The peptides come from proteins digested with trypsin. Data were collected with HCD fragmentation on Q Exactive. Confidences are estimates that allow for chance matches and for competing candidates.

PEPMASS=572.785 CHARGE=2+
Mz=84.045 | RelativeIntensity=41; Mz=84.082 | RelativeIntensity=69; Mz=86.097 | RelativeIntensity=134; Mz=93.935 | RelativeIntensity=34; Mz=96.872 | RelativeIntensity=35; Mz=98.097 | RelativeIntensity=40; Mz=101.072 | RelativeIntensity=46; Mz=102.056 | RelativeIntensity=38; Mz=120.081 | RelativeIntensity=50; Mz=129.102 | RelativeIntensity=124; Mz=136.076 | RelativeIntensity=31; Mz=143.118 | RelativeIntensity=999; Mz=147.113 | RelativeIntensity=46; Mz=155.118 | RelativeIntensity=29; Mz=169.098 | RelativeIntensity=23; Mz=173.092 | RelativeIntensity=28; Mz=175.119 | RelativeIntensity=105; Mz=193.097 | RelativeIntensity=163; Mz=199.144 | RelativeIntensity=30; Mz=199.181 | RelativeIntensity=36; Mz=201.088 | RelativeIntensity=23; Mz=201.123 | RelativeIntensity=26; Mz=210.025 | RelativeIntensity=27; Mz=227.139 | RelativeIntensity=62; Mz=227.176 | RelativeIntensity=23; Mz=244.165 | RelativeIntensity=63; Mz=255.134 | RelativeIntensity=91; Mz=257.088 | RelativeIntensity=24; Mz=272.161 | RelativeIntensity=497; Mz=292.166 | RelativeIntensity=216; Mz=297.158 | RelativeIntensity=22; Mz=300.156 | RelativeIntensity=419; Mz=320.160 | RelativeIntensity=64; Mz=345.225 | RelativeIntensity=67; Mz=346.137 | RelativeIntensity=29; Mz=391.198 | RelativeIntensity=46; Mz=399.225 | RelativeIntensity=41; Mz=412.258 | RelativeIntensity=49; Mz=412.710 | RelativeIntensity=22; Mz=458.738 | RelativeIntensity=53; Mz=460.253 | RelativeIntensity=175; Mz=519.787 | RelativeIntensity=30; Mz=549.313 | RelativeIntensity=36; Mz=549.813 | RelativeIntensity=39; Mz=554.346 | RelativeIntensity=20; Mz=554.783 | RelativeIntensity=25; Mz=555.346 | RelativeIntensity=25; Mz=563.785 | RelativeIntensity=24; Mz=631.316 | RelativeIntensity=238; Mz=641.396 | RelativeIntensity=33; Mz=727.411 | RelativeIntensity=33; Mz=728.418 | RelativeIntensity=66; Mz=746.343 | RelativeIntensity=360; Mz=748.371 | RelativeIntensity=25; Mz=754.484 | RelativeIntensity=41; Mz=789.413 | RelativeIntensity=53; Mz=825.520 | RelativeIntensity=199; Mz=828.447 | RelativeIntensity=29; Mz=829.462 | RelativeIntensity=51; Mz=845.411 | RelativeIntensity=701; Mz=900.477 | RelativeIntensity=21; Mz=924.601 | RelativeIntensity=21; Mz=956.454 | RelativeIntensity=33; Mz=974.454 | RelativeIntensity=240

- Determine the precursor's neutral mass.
  Neutral mass: 1143.555 Da; formula: (m/z − 1.00728) × 2.

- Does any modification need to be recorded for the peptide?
  Yes. The peptide carries the following: carbamidomethylation on the N-terminus.

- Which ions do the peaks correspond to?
  Imm-E-H2O 84.045
Imm-L/I 86.097
Imm-E 102.056
a1 143.118
y1 175.119
a2 272.161
b2 300.156
b3 399.225
y4 460.253
y6 631.316
y7 746.343
y8 845.411
y9 974.454

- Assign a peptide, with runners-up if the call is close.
    (cam)-LEVDGNPSTR (confidence 85%)
  something else (confidence 15%)

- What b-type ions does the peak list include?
  b2 and b3.